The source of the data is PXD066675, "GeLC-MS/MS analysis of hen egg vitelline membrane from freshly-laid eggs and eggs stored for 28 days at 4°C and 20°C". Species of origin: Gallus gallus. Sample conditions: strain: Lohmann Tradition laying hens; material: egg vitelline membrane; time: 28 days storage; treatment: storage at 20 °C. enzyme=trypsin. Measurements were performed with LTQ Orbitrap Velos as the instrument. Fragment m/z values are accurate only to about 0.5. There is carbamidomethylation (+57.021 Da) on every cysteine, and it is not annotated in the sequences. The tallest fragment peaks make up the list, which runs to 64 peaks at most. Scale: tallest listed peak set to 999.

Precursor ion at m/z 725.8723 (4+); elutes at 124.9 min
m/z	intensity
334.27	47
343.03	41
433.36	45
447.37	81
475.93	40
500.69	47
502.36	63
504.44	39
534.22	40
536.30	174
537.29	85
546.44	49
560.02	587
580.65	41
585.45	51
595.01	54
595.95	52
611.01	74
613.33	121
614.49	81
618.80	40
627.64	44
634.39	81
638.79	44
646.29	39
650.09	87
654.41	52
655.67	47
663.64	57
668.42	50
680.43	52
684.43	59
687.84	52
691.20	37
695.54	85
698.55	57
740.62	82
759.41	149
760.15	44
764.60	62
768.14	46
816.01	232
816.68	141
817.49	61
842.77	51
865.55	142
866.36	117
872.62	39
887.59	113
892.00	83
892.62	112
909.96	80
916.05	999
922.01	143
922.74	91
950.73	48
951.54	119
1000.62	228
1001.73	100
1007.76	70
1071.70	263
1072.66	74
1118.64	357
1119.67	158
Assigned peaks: 502.36 (y4); 560.02 (y9 2+); 634.39 (b12 2+); 740.62 (b7); 887.59 (b8); 892.00 (b16 2+); 1000.62 (b9); 1001.73 (b9 iso1); 1007.76 (y17 2+); 1071.70 (b10); 1072.66 (b10 iso1); 1118.64 (y9); 1119.67 (y9 iso1)
Likeliest peptide: AALLEELFLAPVCQQVPAWM(+15.99)DDVLR, probability 0.90
Chemical formula: C131H206N32O38S2; Theoretical neutral mass: 2899.4612 Da; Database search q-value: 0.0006; Precursor neutral mass: 2899.460 Da; Residues whose order the peaks leave open: A1-L7, P11-V12, C13-V16, P17-D21, D22-R25